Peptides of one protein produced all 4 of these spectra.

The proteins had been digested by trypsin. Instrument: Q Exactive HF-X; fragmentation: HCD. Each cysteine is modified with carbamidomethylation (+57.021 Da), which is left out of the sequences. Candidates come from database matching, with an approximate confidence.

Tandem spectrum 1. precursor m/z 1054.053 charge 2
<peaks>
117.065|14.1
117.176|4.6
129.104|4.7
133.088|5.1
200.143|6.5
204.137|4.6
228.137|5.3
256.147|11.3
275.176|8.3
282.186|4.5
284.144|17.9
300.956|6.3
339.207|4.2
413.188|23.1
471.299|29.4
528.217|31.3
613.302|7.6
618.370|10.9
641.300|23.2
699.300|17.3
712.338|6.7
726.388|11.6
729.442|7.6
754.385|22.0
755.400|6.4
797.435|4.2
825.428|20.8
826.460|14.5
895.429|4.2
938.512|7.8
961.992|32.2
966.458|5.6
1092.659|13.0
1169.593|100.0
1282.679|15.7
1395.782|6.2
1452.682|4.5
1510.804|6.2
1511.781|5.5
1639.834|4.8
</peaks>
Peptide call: ALPWEDLLPMDAHFPVAGK
Probability correct: 99%
Marked peaks: 204.137 y2+; 275.176 y3+; 471.299 y5+; 618.370 y6+; 1169.593 y11+; 1282.679 y12+; 1510.804 y14+; 1639.834 y15+; 961.992 y17++; 282.186 b3+; 712.338 b6+; 825.428 b7+; 938.512 b8+; 129.104 y1-H2O+; 797.435 a7+; 228.137 internal-VAG; 256.147 internal-PW-CO; 284.144 internal-PW; 413.188 internal-PWE; 528.217 internal-PWED; 641.300 internal-PWEDL; 699.300 internal-PMDAHF; 754.385 internal-PWEDLL

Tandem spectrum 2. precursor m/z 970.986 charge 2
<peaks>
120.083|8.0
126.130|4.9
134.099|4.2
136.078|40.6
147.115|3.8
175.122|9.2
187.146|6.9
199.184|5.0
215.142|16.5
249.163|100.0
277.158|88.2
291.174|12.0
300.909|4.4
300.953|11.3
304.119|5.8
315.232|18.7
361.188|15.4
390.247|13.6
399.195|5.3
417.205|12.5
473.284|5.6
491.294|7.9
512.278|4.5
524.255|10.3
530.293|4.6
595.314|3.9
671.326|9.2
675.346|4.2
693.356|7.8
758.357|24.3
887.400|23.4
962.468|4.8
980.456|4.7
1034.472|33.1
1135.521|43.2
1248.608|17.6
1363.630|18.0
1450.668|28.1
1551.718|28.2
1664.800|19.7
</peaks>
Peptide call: YILTSDLTFESFYGER
Probability correct: 90%
Marked peaks: 175.122 y1+; 361.188 y3+; 524.255 y4+; 671.326 y5+; 758.357 y6+; 887.400 y7+; 1034.472 y8+; 1135.521 y9+; 1248.608 y10+; 1363.630 y11+; 1450.668 y12+; 1551.718 y13+; 1664.800 y14+; 277.158 b2+; 390.247 b3+; 491.294 b4+; 693.356 b6+; 473.284 b4-H2O+; 675.346 b6-H2O+; 249.163 a2+; 962.468 precursor-NH3++; 187.146 internal-LT-CO; 215.142 internal-LT; 304.119 internal-TSD; 417.205 internal-LTSD; 120.083 immonium F; 136.078 immonium Y

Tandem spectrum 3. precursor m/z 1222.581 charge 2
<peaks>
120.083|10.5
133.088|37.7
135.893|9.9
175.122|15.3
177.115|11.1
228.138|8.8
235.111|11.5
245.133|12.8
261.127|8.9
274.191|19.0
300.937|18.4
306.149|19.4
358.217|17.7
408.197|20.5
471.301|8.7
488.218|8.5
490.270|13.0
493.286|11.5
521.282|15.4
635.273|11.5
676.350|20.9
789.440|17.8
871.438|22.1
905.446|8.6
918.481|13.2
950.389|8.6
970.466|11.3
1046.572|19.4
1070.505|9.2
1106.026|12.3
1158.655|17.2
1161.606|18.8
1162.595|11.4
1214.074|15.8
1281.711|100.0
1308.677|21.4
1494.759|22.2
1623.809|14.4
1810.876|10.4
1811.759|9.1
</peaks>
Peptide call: SFAAEEWEWFDKEIWSEVR
Probability correct: 99%
Marked peaks: 175.122 y1+; 274.191 y2+; 490.270 y4+; 676.350 y5+; 789.440 y6+; 918.481 y7+; 1046.572 y8+; 1161.606 y9+; 1308.677 y10+; 1494.759 y11+; 1623.809 y12+; 905.446 y13++; 235.111 b2+; 306.149 b3+; 635.273 b6+; 488.218 b5-H2O+; 1214.074 precursor-NH3++; 120.083 immonium F

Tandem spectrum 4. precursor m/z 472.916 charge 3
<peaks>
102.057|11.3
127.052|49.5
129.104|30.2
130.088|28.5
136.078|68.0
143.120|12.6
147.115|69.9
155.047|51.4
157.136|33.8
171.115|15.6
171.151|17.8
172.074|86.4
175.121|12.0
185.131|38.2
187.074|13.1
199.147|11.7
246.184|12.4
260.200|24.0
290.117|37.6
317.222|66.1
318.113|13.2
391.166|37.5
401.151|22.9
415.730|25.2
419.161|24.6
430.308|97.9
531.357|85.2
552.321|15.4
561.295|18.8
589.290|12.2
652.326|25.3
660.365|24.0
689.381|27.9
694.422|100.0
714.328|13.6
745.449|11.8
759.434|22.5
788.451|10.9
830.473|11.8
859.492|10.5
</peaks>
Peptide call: LGEEEAVHTLYR
Probability correct: 99%
Marked peaks: 175.121 y1+; 552.321 y4+; 689.381 y5+; 788.451 y6+; 859.492 y7+; 652.326 y11++; 171.115 b2+; 143.120 a2+; 102.057 immonium E; 136.078 immonium Y
Probable second peptide in the scan: LAVVEGDIK (2+, m/z 472.28): 147.115 y1+; 185.131 b2+; 260.200 y2+; 561.295 y5+; 660.365 y6+; 759.434 y7+; 830.473 y8+

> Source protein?
Class I SAM-dependent RNA methyltransferase (RAK27_17705, A0AAW9JYW0, Carnobacterium maltaromaticum).

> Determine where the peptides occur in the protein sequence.
ALPWEDLLPMDAHFPVAGK (79-97), SFAAEEWEWFDKEIWSEVR (222-240), LGEEEAVHTLYR (310-321), YILTSDLTFESFYGER (336-351).

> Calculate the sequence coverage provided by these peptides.
The covered part amounts to 66 of 384 residues (17%).